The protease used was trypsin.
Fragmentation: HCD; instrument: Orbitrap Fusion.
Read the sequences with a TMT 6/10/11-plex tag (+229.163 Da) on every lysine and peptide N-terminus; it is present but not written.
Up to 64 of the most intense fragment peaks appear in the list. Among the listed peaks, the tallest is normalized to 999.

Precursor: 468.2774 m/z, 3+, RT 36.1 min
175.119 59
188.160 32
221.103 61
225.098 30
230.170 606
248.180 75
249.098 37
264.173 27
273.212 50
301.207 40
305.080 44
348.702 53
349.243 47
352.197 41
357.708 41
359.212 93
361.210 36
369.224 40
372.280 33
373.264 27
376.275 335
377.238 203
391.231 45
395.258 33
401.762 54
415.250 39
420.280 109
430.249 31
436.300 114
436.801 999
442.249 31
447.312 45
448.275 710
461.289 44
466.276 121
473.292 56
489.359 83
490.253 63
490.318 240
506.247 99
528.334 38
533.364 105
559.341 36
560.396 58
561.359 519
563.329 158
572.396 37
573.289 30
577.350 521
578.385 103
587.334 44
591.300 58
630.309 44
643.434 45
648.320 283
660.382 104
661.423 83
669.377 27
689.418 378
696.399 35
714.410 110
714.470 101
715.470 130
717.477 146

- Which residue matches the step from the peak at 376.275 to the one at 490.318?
  The residue matching the gap of 114.043 is asparagine (N), residue mass 114.043.

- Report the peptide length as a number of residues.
  8 residues long.

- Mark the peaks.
  376.275 is y1 +K; 490.318 is y2 +N; 577.350 is y3 +S; 714.410 is y4 +H; 357.708 is y4²⁺; 377.238 is b1 +F; 448.275 is b2 +A; 561.359 is b3 +I; 689.418 is b4 +Q; 473.292 is y2-NH3; 559.341 is y3-H2O; 696.399 is y4-H2O; 348.702 is y4-H2O²⁺; 349.243 is a1; 420.280 is a2; 533.364 is a3; 661.423 is a4; 225.098 is internal-HS; 230.170 is whole tag

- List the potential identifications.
  FAIQHSNK
ID confidence: almost certain, 99%
Other possibilities: none close

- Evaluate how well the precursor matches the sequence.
  Calculated m/z: 468.2784; error: -2.2 ppm.